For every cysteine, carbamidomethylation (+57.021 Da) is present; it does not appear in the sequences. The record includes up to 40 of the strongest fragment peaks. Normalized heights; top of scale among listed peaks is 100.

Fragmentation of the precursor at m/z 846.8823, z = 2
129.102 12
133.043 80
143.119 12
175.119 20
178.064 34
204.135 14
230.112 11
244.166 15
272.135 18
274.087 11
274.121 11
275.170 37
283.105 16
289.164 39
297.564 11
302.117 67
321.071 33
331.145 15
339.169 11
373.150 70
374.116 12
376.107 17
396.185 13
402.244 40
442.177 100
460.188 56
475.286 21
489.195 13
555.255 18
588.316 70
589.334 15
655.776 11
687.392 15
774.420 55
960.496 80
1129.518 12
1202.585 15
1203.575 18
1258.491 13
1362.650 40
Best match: GICCNQGESVWLNR (almost certain, 99%)
Theoretical neutral mass: 1691.7508 Da; Taxon: Trypanosoma brucei; Residues whose order the peaks leave open: G1-C3, N5-Q6, G7-E8
Annotation:
129.102 12 ?
133.043 80 immonium C(cam)
143.119 12 a2
175.119 20 y1
178.064 34 ?
204.135 14 ?
230.112 11 ?
244.166 15 ?
272.135 18 y2-NH3
274.087 11 ?
274.121 11 ?
275.170 37 ?
283.105 16 ?
289.164 39 y2
297.564 11 ?
302.117 67 ?
321.071 33 ?
331.145 15 b3
339.169 11 ?
373.150 70 ?
374.116 12 ?
376.107 17 ?
396.185 13 ?
402.244 40 y3
442.177 100 ?
460.188 56 ?
475.286 21 ?
489.195 13 ?
555.255 18 ?
588.316 70 y4
589.334 15 ?
655.776 11 ?
687.392 15 y5
774.420 55 y6
960.496 80 y8
1129.518 12 ?
1202.585 15 y10
1203.575 18 ?
1258.491 13 ?
1362.650 40 ?

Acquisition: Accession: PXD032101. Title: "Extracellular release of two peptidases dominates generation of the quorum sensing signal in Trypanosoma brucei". Sample from Trypanosoma brucei. Sample details: material: culture supernatant (released proteins); medium: Creek's Minimal Medium without serum; time: stumpy form; extract: acetone-precipitated protein, in-gel trypsin digest. Enzyme: trypsin. Data were collected on Q Exactive.